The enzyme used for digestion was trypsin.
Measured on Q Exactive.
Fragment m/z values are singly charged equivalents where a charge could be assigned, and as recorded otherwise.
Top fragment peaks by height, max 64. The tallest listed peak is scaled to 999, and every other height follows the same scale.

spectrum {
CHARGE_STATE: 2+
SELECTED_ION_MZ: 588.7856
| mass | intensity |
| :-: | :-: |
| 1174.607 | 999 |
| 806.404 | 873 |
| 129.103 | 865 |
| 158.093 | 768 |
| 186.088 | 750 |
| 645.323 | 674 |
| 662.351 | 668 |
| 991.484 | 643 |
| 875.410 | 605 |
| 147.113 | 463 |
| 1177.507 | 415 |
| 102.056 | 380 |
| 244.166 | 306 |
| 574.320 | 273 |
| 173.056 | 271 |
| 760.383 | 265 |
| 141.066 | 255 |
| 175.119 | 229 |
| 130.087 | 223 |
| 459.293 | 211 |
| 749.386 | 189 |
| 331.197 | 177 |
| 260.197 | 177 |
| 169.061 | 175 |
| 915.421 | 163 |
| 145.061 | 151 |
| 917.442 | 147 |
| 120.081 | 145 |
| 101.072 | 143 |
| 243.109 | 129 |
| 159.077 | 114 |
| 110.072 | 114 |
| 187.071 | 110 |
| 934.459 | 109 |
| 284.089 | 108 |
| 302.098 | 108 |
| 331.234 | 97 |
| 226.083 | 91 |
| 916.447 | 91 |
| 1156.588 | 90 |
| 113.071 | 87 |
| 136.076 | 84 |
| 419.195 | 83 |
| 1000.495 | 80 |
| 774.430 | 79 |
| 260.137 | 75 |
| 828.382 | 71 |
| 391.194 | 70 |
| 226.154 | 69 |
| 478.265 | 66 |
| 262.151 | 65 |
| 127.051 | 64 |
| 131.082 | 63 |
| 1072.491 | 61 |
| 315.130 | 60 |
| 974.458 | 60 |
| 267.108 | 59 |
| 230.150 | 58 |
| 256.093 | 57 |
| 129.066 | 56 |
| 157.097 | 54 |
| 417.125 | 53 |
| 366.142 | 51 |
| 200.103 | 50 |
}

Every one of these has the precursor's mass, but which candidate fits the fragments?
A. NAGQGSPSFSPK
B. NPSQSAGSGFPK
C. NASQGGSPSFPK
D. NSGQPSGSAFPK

A

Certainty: 0.99
Peak identities: y1 (147.113), y2 (244.166), y3 (331.197), y4 (478.265), y6 (662.351), y7 (749.386), y8 (806.404), y9 (934.459), y10 (991.484), b2 (186.088), b3 (243.109), y1-H2O (129.103), y1-NH3 (130.087), y2-H2O (226.154), y6-NH3 (645.323), y9-H2O (916.447), y9-NH3 (917.442), y10-NH3 (974.458), b2-NH3 (169.061), b3-NH3 (226.083), a2 (158.093), int(GS-H2O) (127.051), int(AG) (129.066), int(GS) (145.061), int(SPSF) (419.195), imm. Q (101.072), imm. F (120.081)